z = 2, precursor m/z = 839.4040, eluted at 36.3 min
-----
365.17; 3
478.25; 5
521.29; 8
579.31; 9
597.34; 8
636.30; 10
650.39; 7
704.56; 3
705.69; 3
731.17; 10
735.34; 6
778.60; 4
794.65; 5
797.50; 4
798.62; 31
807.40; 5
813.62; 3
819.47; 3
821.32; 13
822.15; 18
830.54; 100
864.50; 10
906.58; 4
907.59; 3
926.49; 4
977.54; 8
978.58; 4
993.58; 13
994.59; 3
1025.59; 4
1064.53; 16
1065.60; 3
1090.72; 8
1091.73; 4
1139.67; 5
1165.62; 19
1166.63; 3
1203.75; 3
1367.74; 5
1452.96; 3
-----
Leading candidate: QPSSLTAEEVDNIM(+15.99)K
Match confidence: 99%
PTMs: oxidation on M14; Monoisotopic mass: 1676.7927 Da; Precursor mass error: +0.4 ppm; Intensity explained: 58%; Neutral mass: 1676.793 Da
Labelled peaks:
mz,ion
521.29,y4
597.34,b6-NH3
636.30,y5
735.34,y6
797.50,b8-NH3
830.54,p-H2O^2
864.50,y7
926.49,b9-NH3
993.58,y8
994.59,y8 iso1
1025.59,b10-NH3
1064.53,y9
1065.60,y9 iso1
1139.67,b11-H2O
1165.62,y10
1166.63,y10 iso1
1367.74,b13-NH3

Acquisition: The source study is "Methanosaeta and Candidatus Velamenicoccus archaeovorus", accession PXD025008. Sample details: run type: fraction series; organism: Methanosaeta and Candidatus Velamenicoccus archaeovorus (enrichment culture); material: cells; medium: methanogenic medium with limonene as carbon source; fraction: gel slice 10. The enzyme used for digestion was trypsin. For these measurements the instrument was LTQ Orbitrap Velos and fragmentation was done by CID. MS2 resolution: low (0.5 m/z tolerance).